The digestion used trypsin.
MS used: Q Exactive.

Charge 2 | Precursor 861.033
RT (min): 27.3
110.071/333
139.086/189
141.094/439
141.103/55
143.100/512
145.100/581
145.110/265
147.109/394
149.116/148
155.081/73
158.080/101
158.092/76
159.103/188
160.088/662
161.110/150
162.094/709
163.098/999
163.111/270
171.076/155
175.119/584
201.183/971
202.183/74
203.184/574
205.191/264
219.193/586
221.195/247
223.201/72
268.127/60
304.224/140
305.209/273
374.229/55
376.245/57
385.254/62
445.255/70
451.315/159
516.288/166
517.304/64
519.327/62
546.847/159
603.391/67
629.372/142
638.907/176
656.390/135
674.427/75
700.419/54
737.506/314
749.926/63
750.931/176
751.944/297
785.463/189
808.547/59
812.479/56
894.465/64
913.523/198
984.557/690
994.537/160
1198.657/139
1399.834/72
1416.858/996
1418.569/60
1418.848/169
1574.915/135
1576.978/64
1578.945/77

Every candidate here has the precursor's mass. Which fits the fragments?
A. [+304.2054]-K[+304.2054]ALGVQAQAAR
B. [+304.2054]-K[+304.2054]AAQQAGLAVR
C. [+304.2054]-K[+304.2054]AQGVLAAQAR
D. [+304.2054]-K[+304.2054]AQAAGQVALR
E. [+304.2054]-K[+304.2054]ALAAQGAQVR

Option C. Matches among the b and y ions: 9 for A, 5 for B, 13 for C, 6 for D and 5 for E.

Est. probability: 0.99
Peaks accounted for:
  158.092 y1-NH3+
  175.119 y1+
  445.255 y4+
  516.288 y5+
  546.847 b5++
  603.391 b6++
  629.372 y6+
  638.907 b7++
  674.427 b8++
  737.506 b1+
  785.463 y8+
  808.547 b2+
  913.523 y9+
  984.557 y10+